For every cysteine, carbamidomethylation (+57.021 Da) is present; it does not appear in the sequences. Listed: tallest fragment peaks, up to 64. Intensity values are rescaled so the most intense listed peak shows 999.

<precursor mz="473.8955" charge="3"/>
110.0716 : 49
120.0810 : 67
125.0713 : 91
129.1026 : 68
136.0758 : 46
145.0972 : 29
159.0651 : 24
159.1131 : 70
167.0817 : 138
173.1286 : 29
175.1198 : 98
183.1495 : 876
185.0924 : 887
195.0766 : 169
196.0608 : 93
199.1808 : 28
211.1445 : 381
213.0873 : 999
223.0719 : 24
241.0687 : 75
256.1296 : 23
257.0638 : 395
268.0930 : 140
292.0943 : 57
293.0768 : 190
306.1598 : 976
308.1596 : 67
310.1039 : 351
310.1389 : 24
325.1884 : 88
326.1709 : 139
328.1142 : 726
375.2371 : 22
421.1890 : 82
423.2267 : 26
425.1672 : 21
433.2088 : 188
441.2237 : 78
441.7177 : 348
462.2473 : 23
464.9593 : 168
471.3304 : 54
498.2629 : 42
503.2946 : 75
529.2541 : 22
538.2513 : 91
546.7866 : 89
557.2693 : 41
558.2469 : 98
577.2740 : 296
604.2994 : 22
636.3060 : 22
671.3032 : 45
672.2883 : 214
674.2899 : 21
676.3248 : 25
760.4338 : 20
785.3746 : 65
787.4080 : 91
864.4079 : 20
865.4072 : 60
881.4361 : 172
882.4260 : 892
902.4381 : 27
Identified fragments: {"175.1198": "y1", "306.1598": "y2", "421.1890": "y3", "558.2469": "y4", "672.2883": "y5", "785.3746": "y6", "882.4260": "y7", "441.7177": "y7^2", "498.2629": "y8^2", "546.7866": "y9^2", "604.2994": "y10^2", "213.0873": "b2", "328.1142": "b3", "425.1672": "b4", "538.2513": "b5", "865.4072": "y7-NH3", "433.2088": "y7-NH3^2", "195.0766": "b2-H2O", "310.1039": "b3-H2O", "185.0924": "a2", "183.1495": "int. PI-CO", "211.1445": "int. PI", "310.1389": "int. PDP", "325.1884": "int. PLN", "326.1709": "int. DPI", "423.2267": "int. PDPI", "462.2473": "int. PLNH", "577.2740": "int. PLNHN(+0.98)", "110.0716": "imm(H)"}
Rank 1: DPDPIPLNHN(+0.98)MR
Confidence in the match: almost certain
Modified residues: deamidation on N10; Chemical formula: C60H94N18O20S; Calculated mass: 1418.6612 Da; Precursor error: +2.4 ppm; Bond coverage: 10 of 11; Source protein: Mediator of RNA polymerase II transcription subunit 1 (MED1, Q15648); Protein positions: 351-362; Organism: Homo sapiens; Precursor neutral mass: 1418.665 Da

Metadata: The sample comes from Homo sapiens. Proteins were proteolysed with trypsin. MS/MS fragmentation: HCD.